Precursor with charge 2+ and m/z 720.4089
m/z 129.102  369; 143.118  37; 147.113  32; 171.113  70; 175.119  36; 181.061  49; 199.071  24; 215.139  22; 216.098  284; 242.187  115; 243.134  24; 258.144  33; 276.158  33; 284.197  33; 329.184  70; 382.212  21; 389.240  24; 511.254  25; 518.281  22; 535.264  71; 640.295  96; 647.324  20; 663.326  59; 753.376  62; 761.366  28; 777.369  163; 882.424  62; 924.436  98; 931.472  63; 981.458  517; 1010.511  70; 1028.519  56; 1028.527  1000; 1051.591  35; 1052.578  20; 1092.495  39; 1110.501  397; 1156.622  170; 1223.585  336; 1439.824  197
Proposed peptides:
  GLLKPGLNEEIEK - 0.99
PTMs: none
Chemical formula: C64H110N16O21
Theoretical neutral mass: 1438.8031 Da
Bonds covered: 10 of 12
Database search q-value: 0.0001
Protein match: Probable rRNA-processing protein EBP2 homolog (LOC113495264, A0A7E5VN60)
Protein positions: 26-38
Fragment ions:
m/z 129.102  369 y1-H2O; 143.118  37 a2; 147.113  32 y1; 171.113  70 b2; 175.119  36 unassigned; 181.061  49 unassigned; 199.071  24 unassigned; 215.139  22 unassigned; 216.098  284 unassigned; 242.187  115 unassigned; 243.134  24 unassigned; 258.144  33 y2-H2O; 276.158  33 y2; 284.197  33 b3; 329.184  70 unassigned; 382.212  21 unassigned; 389.240  24 y3; 511.254  25 internal-PGLNE; 518.281  22 y4; 535.264  71 unassigned; 640.295  96 internal-PGLNEE; 647.324  20 y5; 663.326  59 unassigned; 753.376  62 unassigned; 761.366  28 y6; 777.369  163 unassigned; 882.424  62 unassigned; 924.436  98 unassigned; 931.472  63 y8; 981.458  517 unassigned; 1010.511  70 y9-H2O; 1028.519  56 unassigned; 1028.527  1000 y9; 1051.591  35 unassigned; 1052.578  20 unassigned; 1092.495  39 unassigned; 1110.501  397 unassigned; 1156.622  170 y10; 1223.585  336 unassigned; 1439.824  197 unassigned

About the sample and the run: Organisms in this study: Spodoptera frugiperda and Trichoplusia ni. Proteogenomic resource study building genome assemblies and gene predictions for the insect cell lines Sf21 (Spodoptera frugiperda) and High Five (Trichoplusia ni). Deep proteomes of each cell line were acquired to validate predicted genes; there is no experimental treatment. The sample: strain: High Five; material: cells; extract: tryptic peptides, high pH reversed-phase prefractionated; method: MaxQuant Andromeda peak list, HCD FTMS. The peptides result from digestion with trypsin. Note that fragments of known charge are reported as if singly charged.